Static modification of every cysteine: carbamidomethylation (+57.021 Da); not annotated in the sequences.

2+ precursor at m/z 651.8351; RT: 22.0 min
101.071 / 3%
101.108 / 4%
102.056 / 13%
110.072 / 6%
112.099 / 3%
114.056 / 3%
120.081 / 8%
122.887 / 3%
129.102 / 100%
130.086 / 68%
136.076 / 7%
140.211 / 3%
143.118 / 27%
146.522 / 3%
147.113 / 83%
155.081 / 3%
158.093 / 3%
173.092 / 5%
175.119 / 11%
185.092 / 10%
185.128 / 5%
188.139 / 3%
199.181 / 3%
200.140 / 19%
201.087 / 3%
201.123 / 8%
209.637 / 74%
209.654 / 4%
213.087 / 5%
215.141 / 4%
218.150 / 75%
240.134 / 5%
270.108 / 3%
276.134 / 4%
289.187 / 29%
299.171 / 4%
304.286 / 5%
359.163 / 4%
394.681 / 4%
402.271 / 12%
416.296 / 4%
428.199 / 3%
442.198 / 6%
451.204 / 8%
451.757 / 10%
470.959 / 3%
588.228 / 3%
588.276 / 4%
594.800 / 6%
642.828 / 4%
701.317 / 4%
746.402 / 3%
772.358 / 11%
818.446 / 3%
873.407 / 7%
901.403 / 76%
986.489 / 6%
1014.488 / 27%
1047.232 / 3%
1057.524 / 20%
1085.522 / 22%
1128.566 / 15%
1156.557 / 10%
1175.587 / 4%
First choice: [+42.0106]-AATDRGSAELAAK - secure
Chemical formula: C53H91N17O21
Theoretical neutral mass: 1301.6575 Da
Backbone bonds with an ion: 10 of 12
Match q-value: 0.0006
What each peak is: y(1) = 147.113; y(2) = 218.150; y(3) = 289.187; y(4) = 402.271; y(8) = 746.402; y(9)^2 = 451.757; b(1) = 114.056; b(2) = 185.092; b(7) = 701.317; b(8) = 772.358; b(9) = 901.403; b(9)^2 = 451.204; b(10) = 1014.488; b(11) = 1085.522; b(12) = 1156.557; y(1)-18 = 129.102; y(1)-17 = 130.086; y(2)-18 = 200.140; y(2)-17 = 201.123; b(9)-18^2 = 442.198; a(9) = 873.407; a(10) = 986.489; a(11) = 1057.524; a(12) = 1128.566; p-18^2 = 642.828; int AT-18 = 155.081; int AT = 173.092; int LA = 185.128; int AE = 201.087; imm K = 101.108; imm E = 102.056

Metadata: Source species: Macrostomum lignano. Sample conditions: strain: DV1. The proteins were cleaved with trypsin. Instrument: Q Exactive, HCD.